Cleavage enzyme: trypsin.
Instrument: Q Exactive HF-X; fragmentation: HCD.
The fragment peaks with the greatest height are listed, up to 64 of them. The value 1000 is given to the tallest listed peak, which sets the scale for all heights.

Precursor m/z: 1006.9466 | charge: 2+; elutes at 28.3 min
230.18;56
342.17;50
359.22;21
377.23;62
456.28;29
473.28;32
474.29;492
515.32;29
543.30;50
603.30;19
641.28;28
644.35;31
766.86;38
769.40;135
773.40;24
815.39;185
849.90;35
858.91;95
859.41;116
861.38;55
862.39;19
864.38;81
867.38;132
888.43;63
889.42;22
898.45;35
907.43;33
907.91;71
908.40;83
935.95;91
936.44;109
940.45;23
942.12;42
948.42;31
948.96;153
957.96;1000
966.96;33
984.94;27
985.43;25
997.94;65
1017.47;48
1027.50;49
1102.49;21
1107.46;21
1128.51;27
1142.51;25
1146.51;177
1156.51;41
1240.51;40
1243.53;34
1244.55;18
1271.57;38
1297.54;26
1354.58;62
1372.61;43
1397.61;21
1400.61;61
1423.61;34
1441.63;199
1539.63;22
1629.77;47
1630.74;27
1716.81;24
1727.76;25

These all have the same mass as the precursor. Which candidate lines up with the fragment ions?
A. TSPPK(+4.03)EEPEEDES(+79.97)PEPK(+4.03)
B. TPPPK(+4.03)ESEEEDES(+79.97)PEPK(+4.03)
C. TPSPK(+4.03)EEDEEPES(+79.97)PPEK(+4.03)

Candidate C, TPSPK(+4.03)EEDEEPES(+79.97)PPEK(+4.03). Matched b and y ions stand at 11 for A, 6 for B and 15 for C.

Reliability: 0.99
Ions assigned: 377.23 [y3], 474.29 [y4], 641.28 [y5], 867.38 [y7], 1240.51 [y10], 1727.76 [y14], 864.38 [y14++], 907.91 [y15++], 515.32 [b5], 644.35 [b6], 773.40 [b7], 888.43 [b8], 1017.47 [b9], 1146.51 [b10], 1372.61 [b12], 359.22 [y3-H2O], 456.28 [y4-H2O], 543.30 [y5-H3PO4], 769.40 [y7-H3PO4], 898.45 [y8-H3PO4], 1027.50 [y9-H3PO4], 1107.46 [y9-H2O], 1142.51 [y10-H3PO4], 1271.57 [y11-H3PO4], 1400.61 [y12-H3PO4], 766.86 [y13-H3PO4++], 1629.77 [y14-H3PO4], 815.39 [y14-H3PO4++], 1716.81 [y15-H3PO4], 858.91 [y15-H3PO4++], 907.43 [y16-H3PO4++], 1128.51 [b10-H2O], 1354.58 [b12-H2O], 1441.63 [b13-H3PO4], 957.96 [parent-H3PO4++], 997.94 [parent-H2O++], 230.18 [int. PK(+4.03)], 603.30 [int. PK(+4.03)EED], 859.41 [y15-H3PO4++ 13C]